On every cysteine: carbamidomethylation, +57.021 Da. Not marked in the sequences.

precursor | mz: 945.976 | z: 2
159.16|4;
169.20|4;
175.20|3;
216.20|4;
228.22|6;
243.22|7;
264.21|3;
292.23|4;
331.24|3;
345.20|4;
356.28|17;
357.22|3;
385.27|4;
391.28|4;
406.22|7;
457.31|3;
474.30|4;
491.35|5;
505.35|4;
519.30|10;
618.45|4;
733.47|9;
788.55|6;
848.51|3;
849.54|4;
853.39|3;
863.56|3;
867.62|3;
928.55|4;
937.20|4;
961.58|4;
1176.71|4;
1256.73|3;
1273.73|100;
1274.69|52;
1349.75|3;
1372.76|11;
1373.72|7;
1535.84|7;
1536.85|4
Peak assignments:
175.20  y1
228.22  b2
356.28  b3
357.22  b3 isotope
491.35  a4
519.30  b4
618.45  b5
733.47  y6
848.51  y7
937.20  parent-H2O^2
961.58  y8
1176.71  y10
1256.73  y11-NH3
1273.73  y11
1274.69  y11 isotope
1372.76  y12
1373.72  y12 isotope
1535.84  y13
1536.85  y13 isotope
Peptide: LNQYVPSQLDAEQVMR [firm, 99%]
Modifications: none | Protein's organism: Trypanosoma brucei | Measured neutral mass: 1889.937 Da | Order not shown by the fragments: L1-N2, S7-Q8, A11-M15

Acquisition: The sample was sourced from Trypanosoma brucei. Conditions of this sample: strain: procyclic form 29-13; material: mitochondrial extract; extract: streptavidin pulldown of biotinylated proteins; genotype: RESC6-TurboID, RESC14 RNAi. For digestion, trypsin was used. The measurements used Orbitrap Fusion Lumos as the mass spectrometer and HCD for fragmentation. The fragment scans are low resolution (about ±0.5 m/z).